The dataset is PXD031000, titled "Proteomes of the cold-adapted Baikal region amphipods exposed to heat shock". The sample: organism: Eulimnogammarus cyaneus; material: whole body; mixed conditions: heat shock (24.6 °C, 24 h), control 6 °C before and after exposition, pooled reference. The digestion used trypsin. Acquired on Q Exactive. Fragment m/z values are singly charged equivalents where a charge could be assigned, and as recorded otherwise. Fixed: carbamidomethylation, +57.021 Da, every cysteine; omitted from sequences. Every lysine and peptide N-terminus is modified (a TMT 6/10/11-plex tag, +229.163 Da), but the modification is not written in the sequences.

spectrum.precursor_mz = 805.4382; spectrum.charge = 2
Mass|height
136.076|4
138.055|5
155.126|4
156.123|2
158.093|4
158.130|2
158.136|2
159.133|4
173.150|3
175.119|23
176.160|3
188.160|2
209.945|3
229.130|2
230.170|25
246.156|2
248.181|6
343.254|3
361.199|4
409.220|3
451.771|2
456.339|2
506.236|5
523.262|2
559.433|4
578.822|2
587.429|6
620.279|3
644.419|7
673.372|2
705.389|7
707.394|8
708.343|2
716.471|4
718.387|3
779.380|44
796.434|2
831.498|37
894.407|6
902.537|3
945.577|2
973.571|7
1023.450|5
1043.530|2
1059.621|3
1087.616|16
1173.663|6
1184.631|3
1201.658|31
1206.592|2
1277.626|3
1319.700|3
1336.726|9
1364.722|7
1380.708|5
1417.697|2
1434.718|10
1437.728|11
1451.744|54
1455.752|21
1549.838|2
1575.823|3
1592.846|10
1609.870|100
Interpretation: KEDAANNYAR (99%)
Modifications: only the fixed ones
Calculated monoisotopic mass: 1608.8626 Da
Precursor mass error: -0.4 ppm
Explained intensity: 65%
Backbone bonds with an ion: 9 of 9
Neutral mass: 1608.862 Da
Residues whose order the peaks leave open: none
Explained peaks:
* 136.076 = immonium Y
* 158.093 = y1-NH3
* 175.119 = y1
* 229.130 = y2-NH3
* 230.170 = tag ion
* 246.156 = y2
* 409.220 = y3
* 506.236 = y4-NH3
* 523.262 = y4
* 559.433 = a1
* 587.429 = b1
* 620.279 = y5-NH3
* 708.343 = y6
* 716.471 = b2
* 718.387 = b9++
* 779.380 = y7
* 796.434 = prec-H2O++
* 831.498 = b3
* 894.407 = y8
* 902.537 = b4
* 945.577 = a5
* 973.571 = b5
* 1023.450 = y9
* 1059.621 = a6
* 1087.616 = b6
* 1173.663 = a7
* 1184.631 = b7-NH3
* 1201.658 = b7
* 1336.726 = a8
* 1364.722 = b8
* 1609.870 = prec